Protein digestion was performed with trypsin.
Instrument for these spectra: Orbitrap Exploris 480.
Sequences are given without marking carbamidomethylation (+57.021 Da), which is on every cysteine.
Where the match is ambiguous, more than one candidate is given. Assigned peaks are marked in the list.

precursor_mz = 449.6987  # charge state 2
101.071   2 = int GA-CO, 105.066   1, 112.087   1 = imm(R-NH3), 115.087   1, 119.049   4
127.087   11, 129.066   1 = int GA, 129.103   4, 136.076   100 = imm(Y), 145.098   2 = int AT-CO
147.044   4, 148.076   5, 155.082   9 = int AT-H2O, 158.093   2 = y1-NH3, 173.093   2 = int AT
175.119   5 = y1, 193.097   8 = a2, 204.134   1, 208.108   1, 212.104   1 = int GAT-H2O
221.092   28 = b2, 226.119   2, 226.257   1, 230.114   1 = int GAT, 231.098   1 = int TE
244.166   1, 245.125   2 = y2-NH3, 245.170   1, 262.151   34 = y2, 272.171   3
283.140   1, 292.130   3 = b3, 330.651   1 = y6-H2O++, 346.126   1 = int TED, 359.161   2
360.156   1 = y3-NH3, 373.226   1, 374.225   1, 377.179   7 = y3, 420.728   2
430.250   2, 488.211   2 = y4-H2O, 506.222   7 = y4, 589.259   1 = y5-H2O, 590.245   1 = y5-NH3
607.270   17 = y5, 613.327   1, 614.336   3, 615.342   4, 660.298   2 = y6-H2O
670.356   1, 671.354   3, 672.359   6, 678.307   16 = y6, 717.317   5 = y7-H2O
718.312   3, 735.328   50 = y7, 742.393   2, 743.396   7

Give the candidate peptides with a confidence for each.
YGATEDSR
Posterior probability: 99%